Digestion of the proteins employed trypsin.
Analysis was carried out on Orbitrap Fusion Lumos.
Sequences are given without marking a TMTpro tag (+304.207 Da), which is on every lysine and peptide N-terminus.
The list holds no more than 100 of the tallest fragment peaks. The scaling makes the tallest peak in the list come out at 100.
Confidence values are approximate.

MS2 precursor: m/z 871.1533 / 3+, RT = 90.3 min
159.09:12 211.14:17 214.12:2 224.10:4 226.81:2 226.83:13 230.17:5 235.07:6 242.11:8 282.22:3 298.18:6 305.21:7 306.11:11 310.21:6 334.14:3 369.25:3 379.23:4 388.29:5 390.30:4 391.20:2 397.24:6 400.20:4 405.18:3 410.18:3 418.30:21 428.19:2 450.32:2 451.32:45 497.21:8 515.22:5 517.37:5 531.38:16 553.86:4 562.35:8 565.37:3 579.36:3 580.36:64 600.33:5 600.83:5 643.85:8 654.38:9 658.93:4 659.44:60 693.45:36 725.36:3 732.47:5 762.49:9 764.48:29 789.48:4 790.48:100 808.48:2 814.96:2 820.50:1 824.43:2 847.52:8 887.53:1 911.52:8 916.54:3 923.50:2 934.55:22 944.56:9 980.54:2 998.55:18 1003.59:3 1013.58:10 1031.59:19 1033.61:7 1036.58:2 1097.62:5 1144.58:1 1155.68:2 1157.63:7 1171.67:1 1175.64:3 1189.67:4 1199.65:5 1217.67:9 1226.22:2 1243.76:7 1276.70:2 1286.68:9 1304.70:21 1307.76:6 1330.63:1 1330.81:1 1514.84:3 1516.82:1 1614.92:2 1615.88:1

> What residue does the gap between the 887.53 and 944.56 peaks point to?
Gap of 57.03 observed, consistent with residue mass 57.02 for glycine (G).

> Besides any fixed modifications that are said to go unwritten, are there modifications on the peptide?
Yes, the peptide bears oxidation on M14.

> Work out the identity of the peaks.
159.09 → W immonium
211.14 → internal-PL
224.10 → internal-PGS-H2O
235.07 → internal-SM[Oxidation]
242.11 → internal-PGS
298.18 → internal-SPL
305.21 → tag ion
306.11 → internal-SM[Oxidation]A
310.21 → internal-PLV
334.14 → internal-VSM[Oxidation]
390.30 → a1+
397.24 → internal-SPLV
405.18 → internal-VSM[Oxidation]A
418.30 → b1+
428.19 → internal-PGSW
451.32 → y1+
515.22 → internal-PGSWS
531.38 → b2+
562.35 → y2-H2O+
580.36 → y2+
654.38 → y9++
659.44 → b3+
693.45 → y3+
762.49 → a4+
764.48 → y4+
790.48 → b4+
847.52 → y5-CH4SO+
887.53 → b5+
911.52 → y5+
934.55 → y6-CH4SO+
944.56 → b6+
980.54 → y6-H2O+
998.55 → y6+
1003.59 → a7+
1013.58 → b7-H2O+
1031.59 → b7+
1033.61 → y7-CH4SO+
1097.62 → y7+
1189.67 → a8+
1199.65 → b8-H2O+
1217.67 → b8+
1243.76 → y9-CH4SO+
1276.70 → a9+
1286.68 → b9-H2O+
1304.70 → b9+
1307.76 → y9+
1514.84 → b11+

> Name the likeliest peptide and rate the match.
1. LLQMPGSWSPLVSM[Oxidation]AIEK [very strong, 99%]

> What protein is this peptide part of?
Methylisocitrate lyase (Bd2502, Q6MKA5), residues 24 to 41.

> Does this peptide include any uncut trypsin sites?
There are none.

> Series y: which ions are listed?
y1, y2, y3, y4, y5, y6, y7 and y9.

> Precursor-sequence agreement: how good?
Computed m/z 871.1543, giving -1.1 ppm error.